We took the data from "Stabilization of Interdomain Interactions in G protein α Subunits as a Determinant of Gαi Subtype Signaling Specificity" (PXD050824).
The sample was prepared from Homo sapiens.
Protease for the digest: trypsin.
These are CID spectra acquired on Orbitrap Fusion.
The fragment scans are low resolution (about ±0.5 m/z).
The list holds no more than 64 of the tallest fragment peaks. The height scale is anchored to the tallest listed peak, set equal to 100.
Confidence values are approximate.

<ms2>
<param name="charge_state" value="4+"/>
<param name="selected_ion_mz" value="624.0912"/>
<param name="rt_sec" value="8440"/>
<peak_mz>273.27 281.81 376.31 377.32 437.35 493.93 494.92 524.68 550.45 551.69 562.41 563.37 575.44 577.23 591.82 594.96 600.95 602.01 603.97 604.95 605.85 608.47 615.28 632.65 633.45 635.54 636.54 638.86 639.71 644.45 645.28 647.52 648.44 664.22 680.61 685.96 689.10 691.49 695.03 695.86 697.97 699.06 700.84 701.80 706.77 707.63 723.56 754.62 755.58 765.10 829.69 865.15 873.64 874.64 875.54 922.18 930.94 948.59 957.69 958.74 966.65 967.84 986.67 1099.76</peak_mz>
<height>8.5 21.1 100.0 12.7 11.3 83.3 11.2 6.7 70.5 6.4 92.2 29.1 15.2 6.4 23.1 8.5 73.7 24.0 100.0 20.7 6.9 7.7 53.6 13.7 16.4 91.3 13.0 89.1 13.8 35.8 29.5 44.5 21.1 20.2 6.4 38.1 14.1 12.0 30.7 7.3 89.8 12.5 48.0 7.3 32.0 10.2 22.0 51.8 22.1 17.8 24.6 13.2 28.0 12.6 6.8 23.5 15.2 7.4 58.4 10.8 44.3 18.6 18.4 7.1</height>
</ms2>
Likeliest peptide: (tmt)-IN(deam)TQWLLTSGTTEANAWK(tmt)
Estimated confidence: 70%
Also possible: (tmt)-INTQ(deam)WLLTSGTTEANAWK(tmt) [25%]
Same sequence; the site is what is uncertain.
Labelled peaks under the best match: 376.31 [y1] | 603.97 [y9 2+] | 562.41 [y2] | 635.54 [b9-H2O 2+] | 697.97 [y11 2+] | 957.69 [b16-H2O 2+] | 754.62 [y12 2+] | 647.52 [y10 2+] | 966.65 [b16 2+] | 644.45 [b9 2+] | 563.37 [y2 isotope] | 873.64 [b5] | 829.69 [b13-H2O 2+] | 922.18 [b15-H2O 2+] | 723.56 [b11 2+] | 281.81 [y2 2+] | 986.67 [b6] | 765.10 [b12-H2O 2+] | 633.45 [y3] | 575.44 [y8 2+] | 930.94 [b15 2+] | 865.15 [b14-H2O 2+] | 377.32 [y1 isotope] | 874.64 [b5 isotope] | 594.96 [y9-H2O 2+] | 1099.76 [b7] | 524.68 [y7 2+]